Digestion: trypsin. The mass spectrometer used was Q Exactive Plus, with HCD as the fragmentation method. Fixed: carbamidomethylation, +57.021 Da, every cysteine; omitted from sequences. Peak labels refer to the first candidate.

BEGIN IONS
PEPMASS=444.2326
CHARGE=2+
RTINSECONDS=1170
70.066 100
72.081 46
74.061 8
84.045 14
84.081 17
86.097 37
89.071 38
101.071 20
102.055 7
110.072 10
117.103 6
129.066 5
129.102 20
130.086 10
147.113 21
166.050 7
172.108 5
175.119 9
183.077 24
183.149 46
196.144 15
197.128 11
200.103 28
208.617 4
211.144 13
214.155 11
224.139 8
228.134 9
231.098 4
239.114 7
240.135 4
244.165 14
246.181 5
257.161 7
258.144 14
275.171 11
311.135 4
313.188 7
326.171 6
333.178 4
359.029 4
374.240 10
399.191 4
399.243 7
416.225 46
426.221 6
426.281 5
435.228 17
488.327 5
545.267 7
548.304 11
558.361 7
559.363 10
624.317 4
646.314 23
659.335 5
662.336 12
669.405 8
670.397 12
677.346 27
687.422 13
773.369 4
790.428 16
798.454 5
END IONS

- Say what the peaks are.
  y1+ = 175.119, y4+ = 416.225, y4++ = 208.617, y5+ = 545.267, y6+ = 646.314, y4-NH3++ = 200.103, b2-H2O+ = 224.139, b3-NH3+ = 326.171, a1+ = 101.071, a2+ = 214.155, p-H2O++ = 435.228, imm(P) = 70.066, imm(T) = 74.061, imm(E-H2O) = 84.045, imm(L/I) = 86.097, imm(E) = 102.055

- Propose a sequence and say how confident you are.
  QLTEPSGR
Confidence: 99%
Other possibilities: nothing close